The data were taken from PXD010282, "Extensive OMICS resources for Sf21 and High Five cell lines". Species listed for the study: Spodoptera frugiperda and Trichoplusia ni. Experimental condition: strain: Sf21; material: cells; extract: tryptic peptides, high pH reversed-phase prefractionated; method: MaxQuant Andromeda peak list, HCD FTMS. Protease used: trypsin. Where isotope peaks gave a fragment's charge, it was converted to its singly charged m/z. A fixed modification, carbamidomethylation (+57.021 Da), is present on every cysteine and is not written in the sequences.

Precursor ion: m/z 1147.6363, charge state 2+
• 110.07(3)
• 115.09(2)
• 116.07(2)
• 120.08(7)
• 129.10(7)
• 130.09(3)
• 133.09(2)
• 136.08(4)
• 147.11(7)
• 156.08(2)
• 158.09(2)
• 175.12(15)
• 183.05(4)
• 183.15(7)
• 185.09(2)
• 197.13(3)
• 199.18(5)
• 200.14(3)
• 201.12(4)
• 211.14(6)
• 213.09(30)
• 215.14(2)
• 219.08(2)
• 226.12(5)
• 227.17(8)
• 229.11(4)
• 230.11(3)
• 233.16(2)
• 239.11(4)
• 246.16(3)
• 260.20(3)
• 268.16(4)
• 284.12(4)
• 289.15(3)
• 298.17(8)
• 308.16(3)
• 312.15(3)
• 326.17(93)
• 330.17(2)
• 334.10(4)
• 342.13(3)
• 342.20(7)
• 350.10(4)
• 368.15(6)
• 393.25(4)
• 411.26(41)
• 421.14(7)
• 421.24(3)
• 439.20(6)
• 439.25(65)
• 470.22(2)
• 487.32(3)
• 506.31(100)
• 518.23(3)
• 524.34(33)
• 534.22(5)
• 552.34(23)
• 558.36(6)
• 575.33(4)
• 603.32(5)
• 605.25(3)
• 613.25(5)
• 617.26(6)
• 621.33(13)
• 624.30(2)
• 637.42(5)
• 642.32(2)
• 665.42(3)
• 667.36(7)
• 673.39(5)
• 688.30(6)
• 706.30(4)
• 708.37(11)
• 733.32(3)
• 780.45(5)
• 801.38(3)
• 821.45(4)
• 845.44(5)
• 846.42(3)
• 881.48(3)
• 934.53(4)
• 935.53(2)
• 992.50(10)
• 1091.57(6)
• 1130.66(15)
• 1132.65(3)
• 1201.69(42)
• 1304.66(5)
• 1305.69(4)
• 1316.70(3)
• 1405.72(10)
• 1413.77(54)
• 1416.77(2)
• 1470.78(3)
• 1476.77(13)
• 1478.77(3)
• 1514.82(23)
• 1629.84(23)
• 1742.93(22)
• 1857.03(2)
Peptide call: LPDLILDTPDAPVLLSN[+0.9840]FIAR
Match probability: 0.99
Elemental formula: C106H172N24O32 | Calculated monoisotopic mass: 2293.2569 Da | Precursor mass error: +0.5 ppm | Backbone bonds with an ion: 16 of 20 | Neutral mass: 2293.258 Da | Order taken from the database: L1-P2, P9-D10, P12-V13, F18-I19
Interpreted peaks: immonium F at 120.08 | y1-NH3 at 158.09 | y1 at 175.12 | a2 at 183.15 | int PD-CO at 185.09 | int PV at 197.13 | int LI-CO at 199.18 | int LS at 201.12 | b2 at 211.14 | int PD at 213.09 | int LI at 227.17 | y2 at 246.16 | int APV at 268.16 | int PDA at 284.12 | a3 at 298.17 | b3-H2O at 308.16 | int LDT-H2O at 312.15 | b3 at 326.17 | int LDT at 330.17 | int DLI at 342.20 | a4 at 411.26 | b4-H2O at 421.24 | b4 at 439.25 | y4 at 506.31 | a5 at 524.34 | b5 at 552.34 | y5 at 621.33 | b6 at 665.42 | int PDLILD at 667.36 | y6 at 708.37 | b7 at 780.45 | y7 at 821.45 | y8 at 934.53 | y10 at 1130.66 | y11 at 1201.69 | y13 at 1413.77 | y14 at 1514.82 | y15 at 1629.84 | y16 at 1742.93